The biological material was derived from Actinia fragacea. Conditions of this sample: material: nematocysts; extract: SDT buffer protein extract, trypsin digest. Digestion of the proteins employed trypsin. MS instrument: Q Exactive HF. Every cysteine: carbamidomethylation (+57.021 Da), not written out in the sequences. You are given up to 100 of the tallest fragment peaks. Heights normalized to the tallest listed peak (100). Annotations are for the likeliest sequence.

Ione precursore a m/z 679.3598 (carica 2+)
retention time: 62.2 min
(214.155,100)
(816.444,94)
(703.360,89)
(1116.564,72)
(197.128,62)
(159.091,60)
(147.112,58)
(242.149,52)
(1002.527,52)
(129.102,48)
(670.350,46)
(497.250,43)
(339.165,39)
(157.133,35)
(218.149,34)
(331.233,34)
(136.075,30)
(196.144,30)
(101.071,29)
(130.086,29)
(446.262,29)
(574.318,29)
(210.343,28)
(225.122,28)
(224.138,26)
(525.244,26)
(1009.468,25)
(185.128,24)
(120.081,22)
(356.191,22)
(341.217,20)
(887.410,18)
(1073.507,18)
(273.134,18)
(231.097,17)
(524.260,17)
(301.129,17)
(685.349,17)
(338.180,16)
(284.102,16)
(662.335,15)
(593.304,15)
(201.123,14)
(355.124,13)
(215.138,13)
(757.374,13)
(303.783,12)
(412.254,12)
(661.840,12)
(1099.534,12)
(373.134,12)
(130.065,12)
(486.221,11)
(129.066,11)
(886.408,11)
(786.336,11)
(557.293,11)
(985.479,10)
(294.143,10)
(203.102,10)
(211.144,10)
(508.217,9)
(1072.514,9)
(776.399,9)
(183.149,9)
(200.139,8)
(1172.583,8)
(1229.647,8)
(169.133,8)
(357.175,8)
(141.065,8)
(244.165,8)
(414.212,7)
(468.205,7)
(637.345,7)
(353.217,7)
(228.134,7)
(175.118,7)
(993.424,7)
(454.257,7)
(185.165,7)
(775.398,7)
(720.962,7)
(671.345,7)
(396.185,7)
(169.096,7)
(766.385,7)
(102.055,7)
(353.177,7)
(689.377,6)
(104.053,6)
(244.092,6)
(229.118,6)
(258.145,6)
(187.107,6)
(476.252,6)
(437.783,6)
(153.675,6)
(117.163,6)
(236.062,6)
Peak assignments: 214.155 = a2, 816.444 = y7, 703.360 = y6, 1116.564 = y9, 159.091 = imm W, 147.112 = y1, 242.149 = b2, 1002.527 = y8, 129.102 = y1-H2O, 670.350 = p-H2O²⁺, 339.165 = b3-NH3, 157.133 = LA-CO internal, 218.149 = y2, 331.233 = y3, 101.071 = a1, 130.086 = y1-NH3, 446.262 = y4, 574.318 = y5, 225.122 = b2-NH3, 224.138 = b2-H2O, 525.244 = b4-NH3, 1009.468 = b8-H2O, 185.128 = LA internal, 356.191 = b3, 273.134 = NW-CO internal, 524.260 = b4-H2O, 301.129 = NW internal, 685.349 = y6-H2O, 338.180 = b3-H2O, 201.123 = y2-NH3, 355.124 = EQD-H2O internal, 1099.534 = y9-NH3, 373.134 = EQD internal, 486.221 = LEQD internal, 557.293 = y5-NH3, 200.139 = y2-H2O, 1229.647 = y10, 357.175 = QDL internal, 414.212 = LNW internal, 637.345 = b5-H2O, 228.134 = LN internal, 766.385 = b6-H2O, 102.055 = imm E, 244.092 = QD internal, 229.118 = DL internal
Rank 1: QLNWLEQDLAK (confident)
PTMs: none | Theoretical neutral mass: 1356.7038 Da | Precursor mass error: +0.9 ppm | Intensity explained: 66% | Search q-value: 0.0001 | From protein: Purple acid phosphatase (LOC116307841, A0A6P8J307)